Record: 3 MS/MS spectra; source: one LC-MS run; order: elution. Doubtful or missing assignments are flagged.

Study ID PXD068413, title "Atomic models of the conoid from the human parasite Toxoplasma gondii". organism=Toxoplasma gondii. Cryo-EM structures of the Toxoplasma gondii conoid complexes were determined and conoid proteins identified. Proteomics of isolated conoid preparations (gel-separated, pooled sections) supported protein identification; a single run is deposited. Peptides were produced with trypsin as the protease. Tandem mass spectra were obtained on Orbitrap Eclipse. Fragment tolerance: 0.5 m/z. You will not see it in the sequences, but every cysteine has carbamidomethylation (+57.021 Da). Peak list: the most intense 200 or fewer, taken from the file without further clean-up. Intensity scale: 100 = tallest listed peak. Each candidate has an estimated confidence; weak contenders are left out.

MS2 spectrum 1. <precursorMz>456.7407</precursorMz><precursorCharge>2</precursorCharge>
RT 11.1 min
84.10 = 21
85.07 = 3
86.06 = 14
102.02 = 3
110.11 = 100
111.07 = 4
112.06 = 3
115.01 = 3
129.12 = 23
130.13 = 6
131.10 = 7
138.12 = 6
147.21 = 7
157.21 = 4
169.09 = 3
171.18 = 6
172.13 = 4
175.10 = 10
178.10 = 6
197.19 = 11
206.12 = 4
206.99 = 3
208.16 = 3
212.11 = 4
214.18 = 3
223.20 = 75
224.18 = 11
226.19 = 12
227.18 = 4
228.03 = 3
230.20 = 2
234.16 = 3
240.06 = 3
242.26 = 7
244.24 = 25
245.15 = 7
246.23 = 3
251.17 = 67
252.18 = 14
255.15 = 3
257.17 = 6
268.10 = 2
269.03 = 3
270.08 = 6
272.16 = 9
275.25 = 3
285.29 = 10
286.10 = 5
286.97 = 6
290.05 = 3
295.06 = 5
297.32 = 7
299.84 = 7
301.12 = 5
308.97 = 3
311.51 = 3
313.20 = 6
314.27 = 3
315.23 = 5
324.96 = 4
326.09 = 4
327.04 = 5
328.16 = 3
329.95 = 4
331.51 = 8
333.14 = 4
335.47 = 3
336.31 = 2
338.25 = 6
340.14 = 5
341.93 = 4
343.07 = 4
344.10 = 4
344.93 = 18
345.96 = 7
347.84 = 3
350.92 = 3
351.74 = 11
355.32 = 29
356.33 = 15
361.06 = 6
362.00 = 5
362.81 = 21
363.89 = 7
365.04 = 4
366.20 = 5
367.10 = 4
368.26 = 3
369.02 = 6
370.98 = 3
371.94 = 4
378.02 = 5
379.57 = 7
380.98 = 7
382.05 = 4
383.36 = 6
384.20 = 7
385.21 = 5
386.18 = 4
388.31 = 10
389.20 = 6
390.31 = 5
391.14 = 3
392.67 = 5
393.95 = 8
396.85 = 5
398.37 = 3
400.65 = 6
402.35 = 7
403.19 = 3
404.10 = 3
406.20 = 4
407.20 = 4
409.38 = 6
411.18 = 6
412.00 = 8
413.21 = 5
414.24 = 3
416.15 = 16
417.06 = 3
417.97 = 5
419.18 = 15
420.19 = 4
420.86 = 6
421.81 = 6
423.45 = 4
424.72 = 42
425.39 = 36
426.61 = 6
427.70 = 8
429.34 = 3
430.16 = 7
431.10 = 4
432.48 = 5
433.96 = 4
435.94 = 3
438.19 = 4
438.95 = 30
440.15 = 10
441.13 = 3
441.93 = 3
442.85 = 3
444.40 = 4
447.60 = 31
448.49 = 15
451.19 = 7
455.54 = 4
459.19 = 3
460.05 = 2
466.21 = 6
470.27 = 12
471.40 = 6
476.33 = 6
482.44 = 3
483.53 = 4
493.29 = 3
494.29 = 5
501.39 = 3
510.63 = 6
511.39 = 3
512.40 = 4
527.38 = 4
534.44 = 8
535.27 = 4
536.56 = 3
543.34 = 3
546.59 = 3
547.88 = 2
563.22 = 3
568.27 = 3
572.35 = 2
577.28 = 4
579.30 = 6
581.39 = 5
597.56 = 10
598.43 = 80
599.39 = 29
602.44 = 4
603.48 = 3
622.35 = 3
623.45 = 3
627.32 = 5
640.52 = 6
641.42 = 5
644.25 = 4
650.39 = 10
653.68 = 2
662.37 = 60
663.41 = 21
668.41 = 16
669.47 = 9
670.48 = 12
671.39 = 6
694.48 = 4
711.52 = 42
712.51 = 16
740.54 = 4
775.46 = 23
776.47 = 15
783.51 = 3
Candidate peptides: {"HLKDM(+15.99)PR": "80%", "another sequence or form": "20%"}
Peak assignments: a2 (223.20), b2 (251.17), y5 (662.37), parent-H2O 2+ (447.60), y6 (775.46), y5 isotope (663.41), y3 (419.18), imm(L/I) (86.06), y1 (175.10), y6 2+ (388.31), y2 (272.16), y4 (534.44), b4 (494.29), y3 isotope (420.19), y4 isotope (535.27)

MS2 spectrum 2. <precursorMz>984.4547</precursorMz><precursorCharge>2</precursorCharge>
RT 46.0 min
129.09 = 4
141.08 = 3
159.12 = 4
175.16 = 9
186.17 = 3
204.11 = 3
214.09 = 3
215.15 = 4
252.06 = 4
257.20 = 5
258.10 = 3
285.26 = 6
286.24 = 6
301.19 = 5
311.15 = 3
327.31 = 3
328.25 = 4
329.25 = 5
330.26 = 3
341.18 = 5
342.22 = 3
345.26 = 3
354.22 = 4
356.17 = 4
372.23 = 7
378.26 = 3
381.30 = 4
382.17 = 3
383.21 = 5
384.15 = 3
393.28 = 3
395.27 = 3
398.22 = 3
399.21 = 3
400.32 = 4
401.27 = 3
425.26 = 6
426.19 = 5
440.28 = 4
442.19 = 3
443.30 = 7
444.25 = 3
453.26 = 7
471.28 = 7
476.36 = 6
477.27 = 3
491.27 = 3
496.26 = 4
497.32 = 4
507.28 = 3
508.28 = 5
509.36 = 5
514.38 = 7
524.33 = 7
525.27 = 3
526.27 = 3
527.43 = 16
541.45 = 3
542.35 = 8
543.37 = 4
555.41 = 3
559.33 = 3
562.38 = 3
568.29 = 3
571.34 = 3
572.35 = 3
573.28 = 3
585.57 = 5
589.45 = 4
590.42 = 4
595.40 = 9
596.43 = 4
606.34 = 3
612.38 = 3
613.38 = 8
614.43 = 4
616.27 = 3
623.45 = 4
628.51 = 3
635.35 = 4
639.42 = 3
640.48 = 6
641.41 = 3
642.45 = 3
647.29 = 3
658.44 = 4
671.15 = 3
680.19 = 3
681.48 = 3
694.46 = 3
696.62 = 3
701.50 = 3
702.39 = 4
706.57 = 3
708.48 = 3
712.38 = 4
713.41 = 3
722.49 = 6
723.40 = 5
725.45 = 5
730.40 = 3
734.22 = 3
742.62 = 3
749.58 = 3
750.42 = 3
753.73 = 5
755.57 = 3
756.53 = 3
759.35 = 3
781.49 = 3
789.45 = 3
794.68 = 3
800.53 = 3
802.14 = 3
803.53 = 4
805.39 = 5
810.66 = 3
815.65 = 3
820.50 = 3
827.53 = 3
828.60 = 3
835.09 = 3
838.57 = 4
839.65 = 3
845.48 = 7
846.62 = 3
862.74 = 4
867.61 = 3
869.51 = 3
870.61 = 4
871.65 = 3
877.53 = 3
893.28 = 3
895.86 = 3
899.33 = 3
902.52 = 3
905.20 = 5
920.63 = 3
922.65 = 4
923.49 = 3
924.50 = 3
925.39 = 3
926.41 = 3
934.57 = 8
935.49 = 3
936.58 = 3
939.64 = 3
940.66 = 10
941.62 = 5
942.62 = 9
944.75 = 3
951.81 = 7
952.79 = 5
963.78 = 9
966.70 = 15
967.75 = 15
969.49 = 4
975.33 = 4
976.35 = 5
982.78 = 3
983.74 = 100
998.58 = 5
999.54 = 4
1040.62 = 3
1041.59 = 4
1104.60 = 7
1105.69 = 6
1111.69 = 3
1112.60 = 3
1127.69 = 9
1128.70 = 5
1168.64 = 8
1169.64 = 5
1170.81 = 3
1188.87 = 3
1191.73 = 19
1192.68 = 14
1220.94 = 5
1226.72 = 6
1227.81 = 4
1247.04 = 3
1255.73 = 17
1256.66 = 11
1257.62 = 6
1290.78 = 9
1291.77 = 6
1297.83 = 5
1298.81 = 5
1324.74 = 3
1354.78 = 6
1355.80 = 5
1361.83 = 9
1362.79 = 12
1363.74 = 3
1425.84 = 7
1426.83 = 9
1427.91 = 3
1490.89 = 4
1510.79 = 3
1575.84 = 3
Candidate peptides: not identified

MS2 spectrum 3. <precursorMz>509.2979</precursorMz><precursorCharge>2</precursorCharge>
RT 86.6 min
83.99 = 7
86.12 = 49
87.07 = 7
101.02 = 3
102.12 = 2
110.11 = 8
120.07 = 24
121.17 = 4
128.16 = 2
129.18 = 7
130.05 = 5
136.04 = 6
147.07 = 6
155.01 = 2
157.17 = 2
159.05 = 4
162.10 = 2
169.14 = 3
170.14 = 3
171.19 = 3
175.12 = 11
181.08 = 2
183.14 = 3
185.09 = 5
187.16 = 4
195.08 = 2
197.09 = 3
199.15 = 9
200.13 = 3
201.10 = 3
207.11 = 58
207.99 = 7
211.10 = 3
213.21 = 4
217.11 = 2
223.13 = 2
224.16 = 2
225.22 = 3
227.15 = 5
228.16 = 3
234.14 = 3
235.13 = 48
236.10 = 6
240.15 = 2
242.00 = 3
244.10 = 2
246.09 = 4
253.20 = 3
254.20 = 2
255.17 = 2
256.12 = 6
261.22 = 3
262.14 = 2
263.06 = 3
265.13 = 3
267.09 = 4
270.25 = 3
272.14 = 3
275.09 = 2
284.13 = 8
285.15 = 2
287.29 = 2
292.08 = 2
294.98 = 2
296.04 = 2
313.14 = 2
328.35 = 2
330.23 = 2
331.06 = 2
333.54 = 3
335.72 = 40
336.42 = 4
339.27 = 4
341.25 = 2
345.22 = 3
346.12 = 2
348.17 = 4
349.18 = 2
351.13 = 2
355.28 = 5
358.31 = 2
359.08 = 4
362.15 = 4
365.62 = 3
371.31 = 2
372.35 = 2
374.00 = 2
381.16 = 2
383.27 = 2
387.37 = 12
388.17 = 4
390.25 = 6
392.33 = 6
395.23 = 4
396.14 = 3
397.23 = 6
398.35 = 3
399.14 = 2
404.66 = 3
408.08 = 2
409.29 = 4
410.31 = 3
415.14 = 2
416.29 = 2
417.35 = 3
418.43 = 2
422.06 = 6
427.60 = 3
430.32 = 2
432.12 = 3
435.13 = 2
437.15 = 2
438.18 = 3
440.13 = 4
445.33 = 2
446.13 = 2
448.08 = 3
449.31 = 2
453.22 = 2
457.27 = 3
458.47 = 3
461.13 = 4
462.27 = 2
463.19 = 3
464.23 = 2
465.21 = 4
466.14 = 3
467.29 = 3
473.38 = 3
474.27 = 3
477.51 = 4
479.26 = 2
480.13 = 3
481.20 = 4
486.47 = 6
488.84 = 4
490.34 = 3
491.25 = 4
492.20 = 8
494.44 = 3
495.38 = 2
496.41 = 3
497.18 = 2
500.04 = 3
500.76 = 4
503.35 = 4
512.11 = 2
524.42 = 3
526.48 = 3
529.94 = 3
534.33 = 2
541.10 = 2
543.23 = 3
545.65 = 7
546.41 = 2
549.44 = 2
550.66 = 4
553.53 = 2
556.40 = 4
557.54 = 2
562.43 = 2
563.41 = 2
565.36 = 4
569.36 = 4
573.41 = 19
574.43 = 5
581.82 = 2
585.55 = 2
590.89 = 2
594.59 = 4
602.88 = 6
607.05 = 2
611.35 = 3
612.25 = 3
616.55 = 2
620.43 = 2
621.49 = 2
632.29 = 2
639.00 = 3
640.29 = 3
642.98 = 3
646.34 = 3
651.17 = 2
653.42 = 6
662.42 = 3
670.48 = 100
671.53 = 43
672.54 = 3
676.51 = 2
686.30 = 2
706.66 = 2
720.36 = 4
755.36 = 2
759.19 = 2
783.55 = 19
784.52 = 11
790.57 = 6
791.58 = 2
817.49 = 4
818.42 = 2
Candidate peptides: {"SFLPWLVR": "60%", "another sequence or form": "40%"}
Peak assignments: y5 (670.48), a2 (207.11), imm(L/I) (86.12), b2 (235.13), y5 isotope (671.53), y5 2+ (335.72), imm(F) (120.07), y4 (573.41), y6 (783.55), y3 (387.37), y6 isotope (784.52), y1 (175.12), y4 isotope (574.43), b2-H2O (217.11), b4 (445.33), b3-H2O (330.23)